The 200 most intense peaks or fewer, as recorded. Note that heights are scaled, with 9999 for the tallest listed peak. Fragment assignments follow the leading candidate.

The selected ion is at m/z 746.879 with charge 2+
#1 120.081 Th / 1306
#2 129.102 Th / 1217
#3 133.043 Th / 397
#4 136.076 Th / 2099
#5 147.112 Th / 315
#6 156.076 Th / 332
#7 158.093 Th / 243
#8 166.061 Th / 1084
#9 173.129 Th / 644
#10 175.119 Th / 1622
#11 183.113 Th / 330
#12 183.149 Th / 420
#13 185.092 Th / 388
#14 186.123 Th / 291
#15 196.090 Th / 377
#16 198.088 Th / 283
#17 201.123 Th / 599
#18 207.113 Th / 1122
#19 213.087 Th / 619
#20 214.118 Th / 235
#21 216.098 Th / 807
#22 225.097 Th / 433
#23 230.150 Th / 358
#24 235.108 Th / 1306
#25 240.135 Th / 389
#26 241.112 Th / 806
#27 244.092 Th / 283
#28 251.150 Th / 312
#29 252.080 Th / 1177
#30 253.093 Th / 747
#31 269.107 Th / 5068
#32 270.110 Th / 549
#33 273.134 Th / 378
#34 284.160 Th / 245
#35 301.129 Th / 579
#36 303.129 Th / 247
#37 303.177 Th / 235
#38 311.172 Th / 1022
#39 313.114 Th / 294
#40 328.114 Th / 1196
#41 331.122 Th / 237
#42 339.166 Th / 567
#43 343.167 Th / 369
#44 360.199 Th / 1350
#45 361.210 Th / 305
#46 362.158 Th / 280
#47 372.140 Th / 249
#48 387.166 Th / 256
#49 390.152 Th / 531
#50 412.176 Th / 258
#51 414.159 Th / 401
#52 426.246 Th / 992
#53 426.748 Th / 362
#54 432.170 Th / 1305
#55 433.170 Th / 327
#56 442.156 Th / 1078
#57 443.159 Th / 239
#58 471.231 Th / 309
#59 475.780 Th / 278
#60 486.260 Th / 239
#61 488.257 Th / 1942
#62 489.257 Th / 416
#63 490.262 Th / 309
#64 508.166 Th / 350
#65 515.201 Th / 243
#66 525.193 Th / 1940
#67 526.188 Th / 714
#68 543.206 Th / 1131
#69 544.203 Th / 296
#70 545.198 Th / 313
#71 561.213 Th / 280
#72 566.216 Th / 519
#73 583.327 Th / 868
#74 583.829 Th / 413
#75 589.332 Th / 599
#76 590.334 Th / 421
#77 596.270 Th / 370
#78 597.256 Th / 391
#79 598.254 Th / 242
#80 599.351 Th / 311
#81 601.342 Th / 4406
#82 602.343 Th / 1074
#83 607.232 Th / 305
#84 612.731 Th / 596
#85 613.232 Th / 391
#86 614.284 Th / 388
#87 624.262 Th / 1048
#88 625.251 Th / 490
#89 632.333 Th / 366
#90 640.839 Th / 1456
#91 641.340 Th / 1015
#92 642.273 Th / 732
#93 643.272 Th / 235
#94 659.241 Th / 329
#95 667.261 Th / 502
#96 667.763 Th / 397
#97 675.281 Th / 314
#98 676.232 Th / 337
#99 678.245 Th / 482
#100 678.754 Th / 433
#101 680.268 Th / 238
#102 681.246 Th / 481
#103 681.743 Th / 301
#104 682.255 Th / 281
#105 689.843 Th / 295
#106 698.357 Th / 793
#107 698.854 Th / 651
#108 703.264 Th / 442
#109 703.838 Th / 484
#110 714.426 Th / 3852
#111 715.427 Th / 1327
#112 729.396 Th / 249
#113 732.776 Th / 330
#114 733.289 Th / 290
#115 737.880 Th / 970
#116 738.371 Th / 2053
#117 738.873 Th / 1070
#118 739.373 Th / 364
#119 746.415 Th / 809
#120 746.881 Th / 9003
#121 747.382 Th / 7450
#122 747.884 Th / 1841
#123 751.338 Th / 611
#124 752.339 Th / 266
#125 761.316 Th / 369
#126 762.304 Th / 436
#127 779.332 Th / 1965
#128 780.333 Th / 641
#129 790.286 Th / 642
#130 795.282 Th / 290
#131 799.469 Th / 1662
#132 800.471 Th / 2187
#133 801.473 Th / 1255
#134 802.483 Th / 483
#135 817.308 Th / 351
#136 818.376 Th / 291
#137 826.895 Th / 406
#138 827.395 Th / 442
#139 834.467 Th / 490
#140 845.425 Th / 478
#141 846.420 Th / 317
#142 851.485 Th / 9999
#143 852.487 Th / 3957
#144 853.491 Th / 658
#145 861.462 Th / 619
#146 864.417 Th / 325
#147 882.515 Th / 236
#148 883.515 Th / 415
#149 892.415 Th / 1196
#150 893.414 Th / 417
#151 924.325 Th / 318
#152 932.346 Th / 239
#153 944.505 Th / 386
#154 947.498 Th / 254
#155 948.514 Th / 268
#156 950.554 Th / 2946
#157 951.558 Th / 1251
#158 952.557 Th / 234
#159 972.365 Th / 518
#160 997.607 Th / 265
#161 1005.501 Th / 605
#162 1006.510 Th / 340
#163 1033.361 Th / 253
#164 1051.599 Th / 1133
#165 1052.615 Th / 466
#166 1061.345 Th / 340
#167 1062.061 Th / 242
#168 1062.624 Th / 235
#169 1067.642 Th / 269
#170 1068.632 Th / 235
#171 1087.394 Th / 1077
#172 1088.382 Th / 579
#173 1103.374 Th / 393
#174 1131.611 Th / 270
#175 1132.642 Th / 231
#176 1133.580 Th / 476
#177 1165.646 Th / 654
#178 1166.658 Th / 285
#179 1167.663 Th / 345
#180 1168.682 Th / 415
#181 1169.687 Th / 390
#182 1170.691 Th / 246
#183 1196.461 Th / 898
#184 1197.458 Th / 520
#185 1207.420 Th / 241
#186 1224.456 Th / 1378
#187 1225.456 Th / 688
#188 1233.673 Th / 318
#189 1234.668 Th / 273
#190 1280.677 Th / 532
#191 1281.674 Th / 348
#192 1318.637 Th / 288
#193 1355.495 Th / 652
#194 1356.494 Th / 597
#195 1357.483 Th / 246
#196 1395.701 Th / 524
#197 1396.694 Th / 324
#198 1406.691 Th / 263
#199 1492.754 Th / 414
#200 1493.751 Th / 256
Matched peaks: 175.119 is y1; 303.177 is y2; 360.199 is y3; 488.257 is y4; 601.342 is y5; 714.426 is y6; 851.485 is y7; 426.246 is y7++; 950.554 is y8; 475.780 is y8++; 1051.599 is y9; 1165.646 is y10; 583.327 is y10++; 1280.677 is y11; 640.839 is y11++; 1395.701 is y12; 698.357 is y12++; 213.087 is b2; 328.114 is b3; 442.156 is b4; 543.206 is b5; 642.273 is b6; 779.332 is b7; 892.415 is b8; 1005.501 is b9; 1318.637 is b12; 158.093 is y1-NH3; 471.231 is y4-NH3; 689.843 is y12-NH3++; 525.193 is b5-H2O; 624.262 is b6-H2O; 625.251 is b6-NH3; 761.316 is b7-H2O; 762.304 is b7-NH3; 185.092 is a2; 414.159 is a4; 751.338 is a7; 864.417 is a8; 737.880 is precursor-H2O++; 738.371 is precursor-NH3++; 746.881 is precursor++; 1492.754 is precursor; 173.129 is internal TV-CO; 183.113 is internal TV-H2O; 198.088 is internal NT-H2O; 201.123 is internal TV; 216.098 is internal NT; 251.150 is internal HI; 313.114 is internal DNT-H2O; 331.122 is internal DNT; 426.748 is y7++ isotope; 443.159 is b4 isotope; 489.257 is y4 isotope; 583.829 is y10++ isotope; 602.343 is y5 isotope; 641.340 is y11++ isotope; 643.272 is b6 isotope; 698.854 is y12++ isotope; 715.427 is y6 isotope; 738.873 is precursor-NH3++ isotope; 739.373 is precursor-NH3++ 2nd isotope; 747.382 is precursor++ isotope; 747.884 is precursor++ 2nd isotope; 752.339 is a7 isotope; 780.333 is b7 isotope; 852.487 is y7 isotope; 853.491 is y7 2nd isotope; 893.414 is b8 isotope; 951.558 is y8 isotope; 952.557 is y8 2nd isotope; 1006.510 is b9 isotope; 1166.658 is y10 isotope; 1167.663 is y10 2nd isotope; 1281.674 is y11 isotope; 1396.694 is y12 isotope; 1493.751 is precursor isotope
Possible identities:
* PDDNTVHIIQGQR - high
Elemental formula: C62H101N21O22 | Monoisotopic mass: 1491.7430 Da | Residues whose order the peaks leave open: none

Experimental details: Biological source: Dicentrarchus labrax. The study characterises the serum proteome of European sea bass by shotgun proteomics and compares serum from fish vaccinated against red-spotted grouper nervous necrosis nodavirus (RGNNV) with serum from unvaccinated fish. Recorded for this sample: material: blood serum. The enzyme used for digestion was trypsin. Measured on Orbitrap Exploris 480.